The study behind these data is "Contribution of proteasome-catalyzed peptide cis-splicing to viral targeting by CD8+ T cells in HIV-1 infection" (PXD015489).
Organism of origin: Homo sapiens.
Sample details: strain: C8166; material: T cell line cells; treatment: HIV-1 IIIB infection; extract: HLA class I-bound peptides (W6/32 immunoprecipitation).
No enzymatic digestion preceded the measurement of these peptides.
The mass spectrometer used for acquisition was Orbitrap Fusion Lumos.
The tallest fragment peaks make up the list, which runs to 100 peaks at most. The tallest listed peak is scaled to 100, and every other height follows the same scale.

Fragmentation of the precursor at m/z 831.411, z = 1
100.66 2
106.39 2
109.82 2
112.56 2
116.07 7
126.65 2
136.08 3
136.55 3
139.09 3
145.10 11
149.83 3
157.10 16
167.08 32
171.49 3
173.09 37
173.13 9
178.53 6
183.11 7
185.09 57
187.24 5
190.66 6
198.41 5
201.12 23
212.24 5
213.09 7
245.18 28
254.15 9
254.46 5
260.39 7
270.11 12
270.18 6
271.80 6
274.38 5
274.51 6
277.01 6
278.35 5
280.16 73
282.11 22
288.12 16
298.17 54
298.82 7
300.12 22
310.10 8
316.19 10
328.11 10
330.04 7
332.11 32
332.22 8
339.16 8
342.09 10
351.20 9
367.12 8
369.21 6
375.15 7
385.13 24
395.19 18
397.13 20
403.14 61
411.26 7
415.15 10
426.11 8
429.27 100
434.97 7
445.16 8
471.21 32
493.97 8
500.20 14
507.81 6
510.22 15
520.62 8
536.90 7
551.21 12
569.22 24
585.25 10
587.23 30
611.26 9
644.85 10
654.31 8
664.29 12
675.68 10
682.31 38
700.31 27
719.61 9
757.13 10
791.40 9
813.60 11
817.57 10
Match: ATDDPSLL, high, 99%
Mods: none
Matched intensity: 52%
Protein's organism: Homo sapiens
Neutral mass: 830.404 Da
Order not shown by the fragments: A1-T2
Fragment ions:
* 245.18 = y2
* 332.22 = y3
* 429.27 = y4
* 173.09 = b2
* 288.12 = b3
* 403.14 = b4
* 500.20 = b5
* 587.23 = b6
* 700.31 = b7
* 411.26 = y4-H2O
* 385.13 = b4-H2O
* 569.22 = b6-H2O
* 682.31 = b7-H2O
* 145.10 = a2
* 375.15 = a4
* 280.16 = PSL-H2O internal
* 282.11 = DPS-H2O internal
* 298.17 = PSL internal
* 300.12 = DPS internal
* 328.11 = DDP internal
* 332.11 = TDD internal
* 415.15 = DDPS internal